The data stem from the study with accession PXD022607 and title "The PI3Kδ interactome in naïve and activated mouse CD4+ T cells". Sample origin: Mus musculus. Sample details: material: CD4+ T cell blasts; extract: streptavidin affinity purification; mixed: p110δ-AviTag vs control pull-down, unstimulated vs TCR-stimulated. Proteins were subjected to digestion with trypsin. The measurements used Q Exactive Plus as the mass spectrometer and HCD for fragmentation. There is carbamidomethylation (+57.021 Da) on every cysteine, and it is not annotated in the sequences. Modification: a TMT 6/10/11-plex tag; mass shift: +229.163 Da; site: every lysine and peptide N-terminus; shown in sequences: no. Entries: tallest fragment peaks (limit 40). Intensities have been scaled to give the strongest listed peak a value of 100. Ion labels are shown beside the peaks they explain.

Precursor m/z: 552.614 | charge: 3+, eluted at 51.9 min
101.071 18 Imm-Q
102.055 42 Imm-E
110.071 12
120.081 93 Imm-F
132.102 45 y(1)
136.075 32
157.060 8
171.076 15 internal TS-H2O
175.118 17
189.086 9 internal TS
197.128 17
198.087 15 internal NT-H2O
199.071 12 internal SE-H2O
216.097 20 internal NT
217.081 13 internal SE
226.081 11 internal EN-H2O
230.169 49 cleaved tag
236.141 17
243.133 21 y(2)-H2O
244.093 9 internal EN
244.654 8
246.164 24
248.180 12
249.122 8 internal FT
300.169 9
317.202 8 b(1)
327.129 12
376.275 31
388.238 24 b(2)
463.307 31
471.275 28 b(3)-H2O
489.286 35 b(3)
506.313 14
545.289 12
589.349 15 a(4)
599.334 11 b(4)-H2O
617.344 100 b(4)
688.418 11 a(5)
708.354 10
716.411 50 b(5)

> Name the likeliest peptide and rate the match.
1. SATQVFTSENTEL | high

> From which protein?
Bridging integrator 2 (Bin2, S4R270), residues 493 to 505.

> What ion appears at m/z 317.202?
m/z 317.202 = b(1); the first residue (S), charge 1+.

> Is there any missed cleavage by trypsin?
Missed sites: 0.